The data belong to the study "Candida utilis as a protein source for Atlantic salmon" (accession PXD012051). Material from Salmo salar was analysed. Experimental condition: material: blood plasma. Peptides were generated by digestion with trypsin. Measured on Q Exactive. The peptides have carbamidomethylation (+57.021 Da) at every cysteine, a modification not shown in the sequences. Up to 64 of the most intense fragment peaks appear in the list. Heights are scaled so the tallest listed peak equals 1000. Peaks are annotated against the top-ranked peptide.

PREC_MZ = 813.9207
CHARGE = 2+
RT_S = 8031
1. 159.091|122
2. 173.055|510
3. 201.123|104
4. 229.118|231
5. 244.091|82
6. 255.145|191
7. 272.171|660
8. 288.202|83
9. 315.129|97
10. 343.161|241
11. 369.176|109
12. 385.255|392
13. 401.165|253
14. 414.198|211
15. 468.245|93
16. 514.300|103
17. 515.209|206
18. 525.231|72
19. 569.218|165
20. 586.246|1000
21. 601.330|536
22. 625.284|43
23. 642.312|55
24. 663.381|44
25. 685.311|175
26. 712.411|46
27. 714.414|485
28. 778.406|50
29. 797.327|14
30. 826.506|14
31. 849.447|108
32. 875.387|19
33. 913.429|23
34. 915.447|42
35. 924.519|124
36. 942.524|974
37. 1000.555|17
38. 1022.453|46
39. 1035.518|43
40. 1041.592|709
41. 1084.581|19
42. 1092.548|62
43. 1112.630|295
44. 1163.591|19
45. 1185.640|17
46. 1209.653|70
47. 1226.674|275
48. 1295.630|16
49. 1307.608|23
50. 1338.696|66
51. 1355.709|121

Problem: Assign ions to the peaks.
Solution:
- y2 +PR, 272.171
- y3 +I, 385.255
- y4 +E, 514.300
- y5 +S, 601.330
- y6 +I, 714.414
- y8 +EV, 942.524
- y9 +V, 1041.592
- y10 +A, 1112.630
- y11 +N, 1226.674
- y12 +E, 1355.709
- b1 +[Carbamyl]-E, 173.055
- b3 +VE, 401.165
- b4 +N, 515.209
- b5 +A, 586.246
- b6 +V, 685.311
- b8 +EV, 913.429
- y2-NH3, 255.145
- y8-H2O, 924.519
- y11-NH3, 1209.653
- y12-NH3, 1338.696
- b5-NH3, 569.218
- b7-NH3, 797.327
- internal IS, 201.123
- internal VE, 229.118
- internal EN, 244.091
- internal ENA, 315.129
- internal VEN, 343.161
- internal VENA, 414.198

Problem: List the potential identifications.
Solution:
1. [Carbamyl]-EVENAVEVISEIPR, probability 0.90

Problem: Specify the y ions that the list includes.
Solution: y2, y3, y4, y5, y6, y8, y9, y10, y11 and y12.